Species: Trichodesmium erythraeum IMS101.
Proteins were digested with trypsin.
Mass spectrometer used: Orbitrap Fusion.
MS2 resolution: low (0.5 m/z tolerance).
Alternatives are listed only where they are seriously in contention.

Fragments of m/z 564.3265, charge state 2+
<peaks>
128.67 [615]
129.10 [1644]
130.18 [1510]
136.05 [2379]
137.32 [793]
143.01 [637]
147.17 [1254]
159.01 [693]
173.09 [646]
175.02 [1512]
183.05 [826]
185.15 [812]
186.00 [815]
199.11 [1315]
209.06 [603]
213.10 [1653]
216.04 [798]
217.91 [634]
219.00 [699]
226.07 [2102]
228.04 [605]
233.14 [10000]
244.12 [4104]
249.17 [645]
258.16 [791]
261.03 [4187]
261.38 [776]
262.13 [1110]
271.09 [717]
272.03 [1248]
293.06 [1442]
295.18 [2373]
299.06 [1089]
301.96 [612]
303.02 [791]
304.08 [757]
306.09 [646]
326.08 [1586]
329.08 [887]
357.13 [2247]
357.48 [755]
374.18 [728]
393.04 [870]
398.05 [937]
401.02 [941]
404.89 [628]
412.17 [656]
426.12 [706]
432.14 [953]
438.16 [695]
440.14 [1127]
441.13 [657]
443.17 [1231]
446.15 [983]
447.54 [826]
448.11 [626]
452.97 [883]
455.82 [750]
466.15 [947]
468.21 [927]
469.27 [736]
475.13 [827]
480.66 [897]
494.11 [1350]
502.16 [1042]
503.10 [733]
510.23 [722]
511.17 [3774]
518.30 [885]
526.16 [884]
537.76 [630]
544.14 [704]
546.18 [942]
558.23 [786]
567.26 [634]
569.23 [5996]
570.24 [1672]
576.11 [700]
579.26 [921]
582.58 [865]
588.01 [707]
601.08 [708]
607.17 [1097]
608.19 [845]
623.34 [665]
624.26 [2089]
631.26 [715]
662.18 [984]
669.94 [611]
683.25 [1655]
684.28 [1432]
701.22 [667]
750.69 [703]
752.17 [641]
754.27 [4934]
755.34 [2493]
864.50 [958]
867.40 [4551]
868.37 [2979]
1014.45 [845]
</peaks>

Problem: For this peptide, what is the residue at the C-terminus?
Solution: Lysine, i.e. K.

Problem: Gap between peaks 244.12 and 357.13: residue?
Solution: That is a gap of 113.01, so it matches leucine or isoleucine (L/I) (residue mass 113.08).

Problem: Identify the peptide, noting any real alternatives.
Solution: LFIANPDLPK [very strong]

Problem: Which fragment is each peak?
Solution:
y(2): 244.12
y(3): 357.13
y(5): 569.23
y(6): 683.25
y(7): 754.27
y(8): 867.40
y(9): 1014.45
b(2): 261.03
b(3): 374.18
y(2)-18: 226.07
a(2): 233.14
y(5) M+1: 570.24
y(7) M+1: 755.34
y(8) M+1: 868.37

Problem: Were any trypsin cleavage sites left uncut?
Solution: No.

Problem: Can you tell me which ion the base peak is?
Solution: At m/z 233.14 the ion is a(2), which denotes the first 2 residues (LF), charge 1+, minus CO.

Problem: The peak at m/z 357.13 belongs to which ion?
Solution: mz=357.13; ion=y(3); description=the last 3 residues (LPK), charge 1+